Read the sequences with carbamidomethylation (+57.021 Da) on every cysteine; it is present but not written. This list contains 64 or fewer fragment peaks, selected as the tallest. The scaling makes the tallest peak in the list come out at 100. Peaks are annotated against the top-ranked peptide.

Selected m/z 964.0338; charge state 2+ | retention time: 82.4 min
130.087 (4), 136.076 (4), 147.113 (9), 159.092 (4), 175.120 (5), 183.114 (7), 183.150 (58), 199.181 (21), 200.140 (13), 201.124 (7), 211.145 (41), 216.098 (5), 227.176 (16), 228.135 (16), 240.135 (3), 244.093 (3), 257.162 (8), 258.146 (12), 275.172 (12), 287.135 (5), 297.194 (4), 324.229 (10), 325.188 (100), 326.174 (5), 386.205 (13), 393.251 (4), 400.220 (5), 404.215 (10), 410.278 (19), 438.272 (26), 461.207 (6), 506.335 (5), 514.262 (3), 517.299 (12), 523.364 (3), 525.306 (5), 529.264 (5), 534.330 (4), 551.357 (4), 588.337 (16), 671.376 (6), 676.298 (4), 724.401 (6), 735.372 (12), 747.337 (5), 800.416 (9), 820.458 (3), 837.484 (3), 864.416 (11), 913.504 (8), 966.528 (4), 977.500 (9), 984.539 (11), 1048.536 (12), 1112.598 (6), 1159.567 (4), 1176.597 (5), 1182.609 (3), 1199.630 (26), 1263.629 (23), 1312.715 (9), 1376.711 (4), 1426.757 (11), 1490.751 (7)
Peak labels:
int PLN: 325.188
int LPLN: 438.272
y11-CH4SO: 1199.630
y11: 1263.629
a2: 199.181
b2: 227.176
y5: 588.337
y3-H2O: 386.205
y2-NH3: 258.146
y4: 517.299
y6: 735.372
y9: 1048.536
y2: 275.172
y9-CH4SO: 984.539
y7: 864.416
y13-CH4SO: 1426.757
y3: 404.215
b3: 324.229
y8: 977.500
y1: 147.113
y7-CH4SO: 800.416
y12-CH4SO: 1312.715
y8-CH4SO: 913.504
y2-H2O: 257.162
y13: 1490.751
y6-CH4SO: 671.376
int ALEM[+15.9949]: 461.207
y10-CH4SO: 1112.598
y10: 1176.597
int ISQA: 400.220
int SQA: 287.135
int PLNIS: 525.306
b5-NH3: 534.330
b5: 551.357
y1-NH3: 130.087
y10-NH3: 1159.567
y12: 1376.711
a5: 523.364
Candidate peptides:
- LLPLNISQALEM[+15.9949]ALEQK - 0.99
Mods: oxidation on M12 | Molecular formula: C85H147N21O27S | Calculated monoisotopic mass: 1926.0496 Da | Bond coverage: 15 of 16 | From protein: Integrin beta-1-binding protein 2 (ITGB1BP2, Q9UKP3) | Taxon: Homo sapiens

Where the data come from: In terms of species, the sample is from Homo sapiens. Sample details: clinical group: histologically normal; time: fetal; material: heart; extract: SDS-PAGE gel protein fractionation; method: gel fractionation, LTQ Orbitrap Velos; fraction: 17. The enzyme used for digestion was trypsin. Fragmented using HCD.